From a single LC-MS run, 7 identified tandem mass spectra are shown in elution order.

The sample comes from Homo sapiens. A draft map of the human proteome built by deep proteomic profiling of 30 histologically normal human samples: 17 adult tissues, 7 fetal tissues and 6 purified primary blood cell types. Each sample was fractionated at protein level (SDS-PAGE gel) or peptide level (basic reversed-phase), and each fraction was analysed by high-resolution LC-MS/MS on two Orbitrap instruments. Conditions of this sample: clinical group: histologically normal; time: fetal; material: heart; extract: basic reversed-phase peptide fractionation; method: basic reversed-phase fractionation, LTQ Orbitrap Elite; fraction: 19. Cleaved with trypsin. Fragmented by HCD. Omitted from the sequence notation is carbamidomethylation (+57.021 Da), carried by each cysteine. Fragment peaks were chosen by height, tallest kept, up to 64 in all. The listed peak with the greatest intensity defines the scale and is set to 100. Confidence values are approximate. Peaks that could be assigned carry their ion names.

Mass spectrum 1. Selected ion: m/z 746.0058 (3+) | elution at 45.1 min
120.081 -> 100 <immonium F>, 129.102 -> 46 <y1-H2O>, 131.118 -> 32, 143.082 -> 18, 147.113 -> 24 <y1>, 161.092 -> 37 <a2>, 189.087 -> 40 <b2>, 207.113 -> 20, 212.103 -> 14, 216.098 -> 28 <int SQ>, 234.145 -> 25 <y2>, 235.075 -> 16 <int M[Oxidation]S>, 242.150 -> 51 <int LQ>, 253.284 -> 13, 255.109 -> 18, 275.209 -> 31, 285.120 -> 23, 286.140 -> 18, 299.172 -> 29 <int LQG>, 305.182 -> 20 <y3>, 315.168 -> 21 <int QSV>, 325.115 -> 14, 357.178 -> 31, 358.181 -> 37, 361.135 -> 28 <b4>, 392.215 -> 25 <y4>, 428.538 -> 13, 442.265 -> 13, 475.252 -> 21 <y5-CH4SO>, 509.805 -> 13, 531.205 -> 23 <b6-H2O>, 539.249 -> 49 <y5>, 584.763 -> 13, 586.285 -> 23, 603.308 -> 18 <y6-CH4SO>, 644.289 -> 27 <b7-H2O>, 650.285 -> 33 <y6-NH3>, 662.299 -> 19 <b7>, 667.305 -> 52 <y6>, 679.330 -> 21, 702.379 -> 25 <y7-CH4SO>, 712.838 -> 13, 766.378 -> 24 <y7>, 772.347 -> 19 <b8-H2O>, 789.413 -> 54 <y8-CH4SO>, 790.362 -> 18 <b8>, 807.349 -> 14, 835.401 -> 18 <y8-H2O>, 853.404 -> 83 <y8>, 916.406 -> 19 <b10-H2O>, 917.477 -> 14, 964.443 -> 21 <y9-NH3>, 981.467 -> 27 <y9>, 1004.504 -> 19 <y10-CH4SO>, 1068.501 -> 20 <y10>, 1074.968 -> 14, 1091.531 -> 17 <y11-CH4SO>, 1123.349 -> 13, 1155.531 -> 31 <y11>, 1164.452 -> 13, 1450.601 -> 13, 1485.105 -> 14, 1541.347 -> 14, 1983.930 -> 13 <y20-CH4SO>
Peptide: TSGDTSLQGSFSSQSVQM[Oxidation]SASK
Certainty: firm, 99%

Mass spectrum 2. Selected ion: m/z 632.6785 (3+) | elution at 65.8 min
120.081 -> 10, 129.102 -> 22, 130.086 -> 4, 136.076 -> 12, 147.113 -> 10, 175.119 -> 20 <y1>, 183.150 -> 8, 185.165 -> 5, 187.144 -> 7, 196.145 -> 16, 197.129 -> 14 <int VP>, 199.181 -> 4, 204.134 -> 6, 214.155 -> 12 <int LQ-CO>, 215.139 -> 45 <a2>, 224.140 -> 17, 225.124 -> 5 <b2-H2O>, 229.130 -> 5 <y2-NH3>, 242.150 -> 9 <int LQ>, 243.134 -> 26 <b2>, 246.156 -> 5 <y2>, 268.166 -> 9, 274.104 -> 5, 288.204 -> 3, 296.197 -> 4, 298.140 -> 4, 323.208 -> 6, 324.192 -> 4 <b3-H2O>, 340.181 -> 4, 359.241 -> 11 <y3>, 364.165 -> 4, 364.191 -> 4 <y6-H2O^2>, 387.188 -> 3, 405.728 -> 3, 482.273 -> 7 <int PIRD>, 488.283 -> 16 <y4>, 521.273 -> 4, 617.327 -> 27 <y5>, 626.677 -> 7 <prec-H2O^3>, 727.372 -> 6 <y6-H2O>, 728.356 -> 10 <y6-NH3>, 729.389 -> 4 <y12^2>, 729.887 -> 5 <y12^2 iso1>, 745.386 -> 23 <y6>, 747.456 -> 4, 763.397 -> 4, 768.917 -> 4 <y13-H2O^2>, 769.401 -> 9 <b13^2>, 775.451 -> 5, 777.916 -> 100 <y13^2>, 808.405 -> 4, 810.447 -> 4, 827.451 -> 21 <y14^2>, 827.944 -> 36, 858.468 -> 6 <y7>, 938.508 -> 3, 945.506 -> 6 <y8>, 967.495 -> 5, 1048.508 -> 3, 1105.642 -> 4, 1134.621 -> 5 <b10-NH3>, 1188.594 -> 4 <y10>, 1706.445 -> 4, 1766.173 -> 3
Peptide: Q[Deamidated]LVPIRDQSLQEELAR
Certainty: good, 85%
Other possibilities: QLVPIRDQSLQEELAR via the M+1 peak (speculative, 10%)
A deamidated peptide is hard to tell from a heavier isotope of the unmodified one.

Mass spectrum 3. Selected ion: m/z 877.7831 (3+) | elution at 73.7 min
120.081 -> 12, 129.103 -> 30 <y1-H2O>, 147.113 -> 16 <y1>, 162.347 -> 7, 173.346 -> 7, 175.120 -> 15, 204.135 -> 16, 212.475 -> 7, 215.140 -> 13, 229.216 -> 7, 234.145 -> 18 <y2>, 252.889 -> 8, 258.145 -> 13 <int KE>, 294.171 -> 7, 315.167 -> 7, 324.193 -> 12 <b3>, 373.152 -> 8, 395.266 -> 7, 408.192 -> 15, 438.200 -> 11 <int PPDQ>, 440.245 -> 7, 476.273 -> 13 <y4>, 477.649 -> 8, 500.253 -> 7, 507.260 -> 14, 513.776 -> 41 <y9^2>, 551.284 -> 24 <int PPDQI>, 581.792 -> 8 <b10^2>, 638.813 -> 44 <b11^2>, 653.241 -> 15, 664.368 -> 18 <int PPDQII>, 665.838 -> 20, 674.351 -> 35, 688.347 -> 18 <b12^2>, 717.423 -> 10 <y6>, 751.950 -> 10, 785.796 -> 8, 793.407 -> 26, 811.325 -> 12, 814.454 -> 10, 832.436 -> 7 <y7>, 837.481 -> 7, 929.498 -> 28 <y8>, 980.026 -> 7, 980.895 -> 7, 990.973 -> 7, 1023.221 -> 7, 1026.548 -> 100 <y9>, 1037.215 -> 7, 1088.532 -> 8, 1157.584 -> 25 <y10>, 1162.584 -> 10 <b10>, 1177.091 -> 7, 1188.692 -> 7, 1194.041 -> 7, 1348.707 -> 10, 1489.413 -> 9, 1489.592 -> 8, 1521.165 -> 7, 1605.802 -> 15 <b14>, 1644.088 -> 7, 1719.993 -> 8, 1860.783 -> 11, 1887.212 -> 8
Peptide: [Gln->pyro-Glu]-QVLLKEEHSDNVVMPPDQIIESK
Certainty: firm, 99%

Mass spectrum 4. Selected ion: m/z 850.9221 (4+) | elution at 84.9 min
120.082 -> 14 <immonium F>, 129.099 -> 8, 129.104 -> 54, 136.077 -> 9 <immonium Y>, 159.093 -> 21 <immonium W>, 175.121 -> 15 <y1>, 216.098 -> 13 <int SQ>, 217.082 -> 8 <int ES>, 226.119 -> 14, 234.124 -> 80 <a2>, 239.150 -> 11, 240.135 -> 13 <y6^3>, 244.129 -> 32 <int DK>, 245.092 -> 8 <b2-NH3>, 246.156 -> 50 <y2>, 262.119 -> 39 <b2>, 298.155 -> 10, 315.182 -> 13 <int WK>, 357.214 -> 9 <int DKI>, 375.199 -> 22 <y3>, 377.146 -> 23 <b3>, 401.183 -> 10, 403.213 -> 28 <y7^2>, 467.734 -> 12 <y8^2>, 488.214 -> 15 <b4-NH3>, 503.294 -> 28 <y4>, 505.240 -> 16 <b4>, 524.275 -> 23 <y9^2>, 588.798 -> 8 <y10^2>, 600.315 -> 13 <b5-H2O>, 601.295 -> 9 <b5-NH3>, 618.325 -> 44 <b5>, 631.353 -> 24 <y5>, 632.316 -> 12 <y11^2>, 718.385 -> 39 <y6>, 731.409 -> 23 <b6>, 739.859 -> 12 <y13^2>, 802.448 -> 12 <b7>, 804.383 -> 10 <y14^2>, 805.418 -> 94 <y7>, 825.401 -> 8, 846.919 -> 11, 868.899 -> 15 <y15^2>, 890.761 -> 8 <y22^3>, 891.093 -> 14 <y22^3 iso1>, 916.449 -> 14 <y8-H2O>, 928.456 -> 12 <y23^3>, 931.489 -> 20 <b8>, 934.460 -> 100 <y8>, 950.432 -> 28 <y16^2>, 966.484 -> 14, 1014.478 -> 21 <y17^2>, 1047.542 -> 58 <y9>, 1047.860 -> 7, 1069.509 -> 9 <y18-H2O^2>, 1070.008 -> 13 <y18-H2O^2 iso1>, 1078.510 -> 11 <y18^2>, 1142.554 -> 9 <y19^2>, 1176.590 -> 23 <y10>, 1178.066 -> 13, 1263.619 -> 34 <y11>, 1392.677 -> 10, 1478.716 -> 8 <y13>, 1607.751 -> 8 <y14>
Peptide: NFDKILAEWKQKYEESQSELESSQKEAR
Certainty: firm, 99%

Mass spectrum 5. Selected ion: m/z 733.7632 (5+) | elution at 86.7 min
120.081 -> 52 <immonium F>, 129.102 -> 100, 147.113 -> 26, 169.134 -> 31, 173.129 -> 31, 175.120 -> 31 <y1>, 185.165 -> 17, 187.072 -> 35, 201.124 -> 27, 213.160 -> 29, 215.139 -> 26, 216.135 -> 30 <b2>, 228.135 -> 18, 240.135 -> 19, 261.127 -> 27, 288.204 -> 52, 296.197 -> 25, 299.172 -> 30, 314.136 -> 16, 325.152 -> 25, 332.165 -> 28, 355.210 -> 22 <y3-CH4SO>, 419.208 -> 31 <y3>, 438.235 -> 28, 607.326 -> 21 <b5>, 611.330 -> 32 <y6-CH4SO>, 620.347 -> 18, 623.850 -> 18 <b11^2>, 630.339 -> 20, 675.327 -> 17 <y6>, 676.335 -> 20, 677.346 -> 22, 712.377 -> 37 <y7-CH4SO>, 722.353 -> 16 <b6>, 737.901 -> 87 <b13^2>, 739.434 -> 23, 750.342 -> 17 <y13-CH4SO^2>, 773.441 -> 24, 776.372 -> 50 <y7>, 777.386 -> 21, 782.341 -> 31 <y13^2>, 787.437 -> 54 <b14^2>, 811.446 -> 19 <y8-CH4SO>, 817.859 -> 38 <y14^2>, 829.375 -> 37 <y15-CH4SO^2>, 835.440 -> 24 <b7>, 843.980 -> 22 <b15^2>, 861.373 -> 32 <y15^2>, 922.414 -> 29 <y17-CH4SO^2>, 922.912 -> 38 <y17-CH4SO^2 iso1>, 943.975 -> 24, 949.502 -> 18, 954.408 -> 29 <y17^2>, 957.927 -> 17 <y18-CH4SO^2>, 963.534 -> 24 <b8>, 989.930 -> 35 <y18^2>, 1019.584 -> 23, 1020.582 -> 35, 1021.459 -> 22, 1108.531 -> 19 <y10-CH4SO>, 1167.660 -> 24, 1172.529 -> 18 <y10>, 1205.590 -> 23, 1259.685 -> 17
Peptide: KSPFFDIKPVSIDVIAGESADFECHVTGAQPM[Oxidation]R
Certainty: firm, 99%

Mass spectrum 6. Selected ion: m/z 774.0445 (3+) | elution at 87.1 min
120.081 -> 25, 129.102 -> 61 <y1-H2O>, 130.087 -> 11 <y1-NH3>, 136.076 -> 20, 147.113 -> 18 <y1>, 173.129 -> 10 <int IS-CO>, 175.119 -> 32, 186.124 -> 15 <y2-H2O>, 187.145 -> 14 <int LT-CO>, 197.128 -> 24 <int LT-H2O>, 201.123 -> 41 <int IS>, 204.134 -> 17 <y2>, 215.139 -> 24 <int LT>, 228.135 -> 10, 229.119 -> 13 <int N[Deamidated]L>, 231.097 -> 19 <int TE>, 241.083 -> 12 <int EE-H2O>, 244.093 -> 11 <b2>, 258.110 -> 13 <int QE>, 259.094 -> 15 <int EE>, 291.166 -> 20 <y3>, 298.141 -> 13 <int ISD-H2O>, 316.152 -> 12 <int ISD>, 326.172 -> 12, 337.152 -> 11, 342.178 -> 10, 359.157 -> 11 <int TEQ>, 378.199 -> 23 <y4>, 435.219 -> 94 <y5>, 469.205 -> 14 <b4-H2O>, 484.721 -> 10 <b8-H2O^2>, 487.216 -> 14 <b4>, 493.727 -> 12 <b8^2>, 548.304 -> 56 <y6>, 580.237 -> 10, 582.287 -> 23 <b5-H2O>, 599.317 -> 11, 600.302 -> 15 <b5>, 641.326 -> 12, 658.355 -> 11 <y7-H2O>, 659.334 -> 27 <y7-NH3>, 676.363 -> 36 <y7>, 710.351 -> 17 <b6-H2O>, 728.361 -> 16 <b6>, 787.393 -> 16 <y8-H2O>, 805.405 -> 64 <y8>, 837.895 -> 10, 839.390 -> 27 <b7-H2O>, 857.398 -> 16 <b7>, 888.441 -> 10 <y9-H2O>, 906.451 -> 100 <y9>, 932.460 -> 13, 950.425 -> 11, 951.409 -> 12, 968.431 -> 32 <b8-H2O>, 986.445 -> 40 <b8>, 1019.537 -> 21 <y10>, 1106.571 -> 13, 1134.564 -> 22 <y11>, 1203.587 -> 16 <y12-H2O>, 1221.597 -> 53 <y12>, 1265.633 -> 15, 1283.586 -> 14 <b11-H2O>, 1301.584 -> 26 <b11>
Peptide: ENKN[Deamidated]LQEEISDLTEQLGSSGK
Certainty: good, 90%
Other possibilities: EN[Deamidated]KNLQEEISDLTEQLGSSGK (speculative, 10%)
The peaks do not settle the modification site.

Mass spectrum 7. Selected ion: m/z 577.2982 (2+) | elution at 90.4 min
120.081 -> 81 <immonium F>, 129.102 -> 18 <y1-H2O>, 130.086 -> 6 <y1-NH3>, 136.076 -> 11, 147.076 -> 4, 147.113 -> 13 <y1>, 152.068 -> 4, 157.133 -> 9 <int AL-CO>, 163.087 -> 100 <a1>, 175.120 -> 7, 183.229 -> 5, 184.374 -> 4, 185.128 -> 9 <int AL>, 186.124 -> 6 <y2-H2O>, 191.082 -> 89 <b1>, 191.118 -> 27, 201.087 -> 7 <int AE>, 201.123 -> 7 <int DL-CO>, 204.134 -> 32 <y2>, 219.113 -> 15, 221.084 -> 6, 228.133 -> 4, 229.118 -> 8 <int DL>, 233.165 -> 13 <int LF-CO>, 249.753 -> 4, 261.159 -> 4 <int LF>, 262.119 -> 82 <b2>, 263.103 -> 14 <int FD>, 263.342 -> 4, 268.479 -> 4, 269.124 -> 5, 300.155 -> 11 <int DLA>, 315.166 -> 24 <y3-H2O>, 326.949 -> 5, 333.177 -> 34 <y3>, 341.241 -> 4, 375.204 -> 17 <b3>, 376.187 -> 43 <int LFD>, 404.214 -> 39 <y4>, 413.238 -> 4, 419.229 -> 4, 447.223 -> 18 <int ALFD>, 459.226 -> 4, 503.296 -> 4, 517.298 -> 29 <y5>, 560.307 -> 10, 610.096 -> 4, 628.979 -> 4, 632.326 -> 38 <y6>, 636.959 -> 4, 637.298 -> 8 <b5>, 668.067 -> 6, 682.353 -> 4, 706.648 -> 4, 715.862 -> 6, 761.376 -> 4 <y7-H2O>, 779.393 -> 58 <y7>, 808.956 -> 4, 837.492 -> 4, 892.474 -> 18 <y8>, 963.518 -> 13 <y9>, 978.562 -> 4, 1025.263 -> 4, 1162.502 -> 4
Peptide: [Carbamyl]-FALFDLAEGK
Certainty: firm, 99%